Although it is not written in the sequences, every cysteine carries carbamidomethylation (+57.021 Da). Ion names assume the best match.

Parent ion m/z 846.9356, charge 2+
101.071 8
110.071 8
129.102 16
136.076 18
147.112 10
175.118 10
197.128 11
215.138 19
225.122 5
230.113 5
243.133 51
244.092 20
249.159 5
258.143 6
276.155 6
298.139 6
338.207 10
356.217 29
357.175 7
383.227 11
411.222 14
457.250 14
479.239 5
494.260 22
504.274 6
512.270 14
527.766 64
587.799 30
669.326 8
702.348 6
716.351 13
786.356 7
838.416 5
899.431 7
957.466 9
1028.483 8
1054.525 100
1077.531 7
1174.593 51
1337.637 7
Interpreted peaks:
mz,ion
129.102,y1-H2O
136.076,immonium Y
147.112,y1
215.138,a2
225.122,b2-H2O
243.133,b2
258.143,y2-H2O
276.155,y2
338.207,b3-H2O
356.217,b3
587.799,y11(2+)
669.326,y12(2+)
838.416,parent-NH3(2+)
1077.531,y10
1174.593,y11
Assignment: ELLYPGSSKDDVIEK
Probability correct: 0.90
Elemental formula: C75H121N17O27 | Theoretical neutral mass: 1691.8618 Da | Precursor error: -3.0 ppm | Intensity explained: 41% | Backbone bonds with an ion: 6 of 14 | Protein match: Regulator of G-protein signaling 22 (RGS22, Q8NE09) | Residues: 593-607 | Organism: Homo sapiens | Observed mass: 1691.857 Da | Order not fixed by the main ion series: E1-L2, G6-I13

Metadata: The sample material stems from Homo sapiens. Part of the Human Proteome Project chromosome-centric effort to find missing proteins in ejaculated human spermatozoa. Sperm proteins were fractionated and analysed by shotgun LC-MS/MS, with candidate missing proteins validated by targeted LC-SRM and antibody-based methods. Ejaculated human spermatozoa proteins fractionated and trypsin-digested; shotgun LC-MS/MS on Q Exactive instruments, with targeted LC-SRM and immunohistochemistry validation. Conditions of this sample: material: ejaculated spermatozoa. The peptides come from proteins digested with trypsin. Fragmentation used: HCD.